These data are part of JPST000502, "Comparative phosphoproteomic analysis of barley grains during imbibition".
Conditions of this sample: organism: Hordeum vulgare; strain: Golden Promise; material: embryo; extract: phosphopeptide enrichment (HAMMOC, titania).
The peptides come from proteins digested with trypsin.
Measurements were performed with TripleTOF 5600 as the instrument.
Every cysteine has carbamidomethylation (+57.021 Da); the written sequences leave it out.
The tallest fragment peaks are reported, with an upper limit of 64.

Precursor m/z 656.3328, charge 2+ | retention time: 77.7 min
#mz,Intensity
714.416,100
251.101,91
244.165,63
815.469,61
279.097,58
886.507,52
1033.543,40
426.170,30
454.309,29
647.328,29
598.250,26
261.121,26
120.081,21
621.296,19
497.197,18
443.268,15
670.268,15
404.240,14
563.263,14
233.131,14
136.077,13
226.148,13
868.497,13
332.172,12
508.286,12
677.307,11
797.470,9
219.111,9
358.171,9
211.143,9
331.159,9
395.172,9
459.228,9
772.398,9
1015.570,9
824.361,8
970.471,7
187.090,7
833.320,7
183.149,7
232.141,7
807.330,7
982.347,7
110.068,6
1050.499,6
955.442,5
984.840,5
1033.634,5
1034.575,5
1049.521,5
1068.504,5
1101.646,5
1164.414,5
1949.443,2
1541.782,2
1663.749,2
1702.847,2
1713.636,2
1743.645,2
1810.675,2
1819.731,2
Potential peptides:
* DYFATPYPLPK (confidence 99%)
Mods: none
Monoisotopic mass: 1310.6547 Da
Precursor error: -2.8 ppm
Matched intensity: 68%
Backbone bonds with an ion: 6 of 10
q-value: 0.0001
Observed mass: 1310.651 Da
Peak assignments:
714.416	y6
251.101	a2
244.165	y2
815.469	y7
279.097	b2
886.507	y8
426.170	b3
454.309	y4
647.328	precursor-H2O++
598.250	b5
261.121	int PY
120.081	imm. F
497.197	b4
136.077	imm. Y
868.497	y8-H2O
508.286	y9-H2O++
797.470	y7-H2O
219.111	int FA
211.143	int PL
1015.570	y9-H2O
183.149	int PL-CO
1050.499	b9-H2O
1068.504	b9